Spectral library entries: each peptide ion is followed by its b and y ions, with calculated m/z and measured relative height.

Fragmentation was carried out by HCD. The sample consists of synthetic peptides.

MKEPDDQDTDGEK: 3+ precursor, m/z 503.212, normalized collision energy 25
147.113=8 <y1>
260.143=18 <b2>
275.129=6 <y5^2>
276.155=2 <y2>
301.136=8 <b5^2>
332.643=4 <y6^2>
333.177=23 <y3>
358.650=23 <b6^2>
389.185=18 <b3>
396.672=10 <y7^2>
422.679=13 <b7^2>
448.204=22 <y4>
454.186=4 <y8^2>
480.192=16 <b8^2>
486.238=2 <b4>
511.699=1 <y9^2>
530.716=4 <b9^2>
549.251=52 <y5>
560.225=18 <y10^2>
588.230=2 <b10^2>
601.265=14 <b5>
616.740=3 <b11^2>
624.747=8 <y11^2>
664.278=100 <y6>
688.794=88 <y12^2>
716.292=16 <b6>
792.337=12 <y7>
844.351=3 <b7>
907.364=6 <y8>
959.378=3 <b8>
1022.391=2 <y9>
1119.444=5 <y10>

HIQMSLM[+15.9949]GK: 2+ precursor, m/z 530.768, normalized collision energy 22
147.113=5 <y1>
204.134=5 <y2>
251.150=92 <b2>
351.170=5 <y3>
682.326=15 <y6>
710.365=5 <b6>
810.385=100 <y7>
857.401=12 <b7>
923.469=32 <y8>

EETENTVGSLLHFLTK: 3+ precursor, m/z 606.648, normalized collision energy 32
147.113=21 <y1>
248.160=26 <y2>
259.092=29 <b2>
323.190=10 <y5^2>
360.140=3 <b3>
361.245=13 <y3>
379.732=10 <y6^2>
436.274=6 <y7^2>
479.790=12 <y8^2>
508.300=100 <y9^2>
557.835=38 <y10^2>
608.358=29 <y11^2>
645.372=53 <y5>
665.380=35 <y12^2>
704.273=4 <b6>
729.901=12 <y13^2>
758.456=46 <y6>
780.425=16 <y14^2>
871.540=13 <y7>
958.572=18 <y8>
1015.594=93 <y9>
1114.662=19 <y10>
1215.710=6 <y11>
1329.753=3 <y12>

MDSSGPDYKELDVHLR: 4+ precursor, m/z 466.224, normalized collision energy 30
175.119=22 <y1>
213.135=57 <y3^2>
247.075=43 <b2>
262.669=96 <y4^2>
288.203=38 <y2>
320.182=7 <y5^2>
334.107=2 <b3>
376.724=9 <y6^2>
391.552=29 <y9^3>
425.262=59 <y3>
441.246=11 <y7^2>
462.245=63 <y11^3>
481.253=58 <y12^3>
505.293=21 <y8^2>
510.263=33 <y13^3>
524.330=46 <y4>
539.274=23 <y14^3>
577.616=8 <y15^3>
586.825=41 <y9^2>
639.357=44 <y5>
644.338=27 <y10^2>
692.865=64 <y11^2>
721.375=100 <y12^2>
752.441=29 <y6>
764.891=79 <y13^2>
808.407=6 <y14^2>
881.484=48 <y7>
1009.579=20 <y8>
1172.642=5 <y9>
1287.669=2 <y10>

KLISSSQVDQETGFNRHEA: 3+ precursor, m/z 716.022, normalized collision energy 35
219.098=3 <y2>
242.186=39 <b2>
313.654=3 <y5^2>
355.270=61 <b3>
356.156=32 <y3>
372.716=3 <b7^2>
387.188=6 <y6^2>
415.699=16 <y7^2>
442.302=16 <b4>
466.223=29 <y8^2>
479.764=6 <b9^2>
512.258=19 <y4>
529.334=16 <b5>
530.744=6 <y9^2>
594.773=6 <y10^2>
616.366=19 <b6>
626.300=39 <y5>
652.287=10 <y11^2>
701.821=6 <y12^2>
744.425=48 <b7>
765.850=3 <y13^2>
773.369=29 <y6>
809.366=16 <y14^2>
830.390=97 <y7>
852.882=13 <y15^2>
896.398=29 <y16^2>
931.438=100 <y8>
952.940=19 <y17^2>
958.520=26 <b9>
1009.482=6 <y18^2>
1060.481=45 <y9>
1086.579=6 <b10>
1188.539=26 <y10>
1303.566=32 <y11>
1402.635=10 <y12>

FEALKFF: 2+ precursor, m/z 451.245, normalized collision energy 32
166.086=48 <y1>
277.118=100 <b2>
313.155=33 <y2>
348.155=35 <b3>
441.250=83 <y3>
461.239=2 <b4>
554.334=20 <y4>
589.334=33 <b5>
625.371=39 <y5>
736.403=18 <b6>
754.413=21 <y6>

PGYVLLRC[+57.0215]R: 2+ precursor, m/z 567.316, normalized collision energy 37
155.081=97 <b2>
175.119=44 <y1>
302.671=2 <y4^2>
318.145=100 <b3>
335.150=22 <y2>
359.213=5 <y5^2>
400.245=4 <b7^2>
408.747=12 <y6^2>
417.213=35 <b4>
490.279=17 <y7^2>
491.251=6 <y3>
518.790=29 <y8^2>
530.297=15 <b5>
604.335=11 <y4>
643.381=6 <b6>
717.419=17 <y5>
816.487=7 <y6>
959.513=6 <b8>
979.551=3 <y7>
1036.572=11 <y8>

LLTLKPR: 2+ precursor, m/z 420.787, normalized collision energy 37
175.119=12 <y1>
227.175=14 <b2>
257.179=4 <y4^2>
272.172=33 <y2>
307.703=13 <y5^2>
328.223=3 <b3>
364.245=7 <y6^2>
400.267=33 <y3>
513.351=35 <y4>
614.398=100 <y5>
727.482=17 <y6>

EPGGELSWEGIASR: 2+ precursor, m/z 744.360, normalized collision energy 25
175.119=4 <y1>
262.151=16 <y2>
333.188=44 <y3>
341.146=1 <b4>
446.272=6 <y4>
470.188=3 <b5>
503.294=41 <y5>
583.272=4 <b6>
631.312=3 <y12^2>
632.336=37 <y6>
670.304=1 <b7>
679.839=14 <y13^2>
818.416=49 <y7>
905.448=100 <y8>
1018.532=44 <y9>
1147.574=4 <y10>
1204.596=3 <y11>
1261.617=7 <y12>

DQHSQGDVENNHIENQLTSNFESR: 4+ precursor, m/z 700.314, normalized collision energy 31
175.119=8 <y1>
244.093=7 <b2>
262.151=25 <y2>
326.656=1 <y5^2>
370.172=2 <y6^2>
381.152=15 <b3>
384.649=10 <b7^2>
391.194=14 <y3>
420.696=5 <y7^2>
434.183=5 <b8^2>
468.184=7 <b4>
498.704=2 <b9^2>
538.262=24 <y4>
573.244=4 <b15^3>
596.242=8 <b5>
615.930=5 <b16^3>
652.305=29 <y5>
677.656=2 <y17^3>
681.277=17 <b12^2>
687.307=5 <b18^3>
737.819=15 <b13^2>
739.337=70 <y6>
768.291=22 <b7>
802.340=33 <b14^2>
803.355=11 <b21^3>
840.385=100 <y7>
846.369=2 <b22^3>
852.388=4 <y22^3>
859.362=30 <b15^2>
867.359=10 <b8>
923.391=38 <b16^2>
953.469=13 <y8>
966.446=6 <y16^2>
979.933=5 <b17^2>
996.402=7 <b9>
1030.457=2 <b18^2>
1110.445=2 <b10>
1224.488=4 <b11>
1361.547=2 <b12>

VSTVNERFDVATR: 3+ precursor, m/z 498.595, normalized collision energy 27
175.119=2 <y1>
187.108=10 <b2>
347.204=2 <y3>
432.738=2 <y7^2>
446.272=7 <y4>
497.259=4 <y8^2>
554.281=28 <y9^2>
561.299=1 <y5>
603.815=24 <y10^2>
654.339=77 <y11^2>
697.855=100 <y12^2>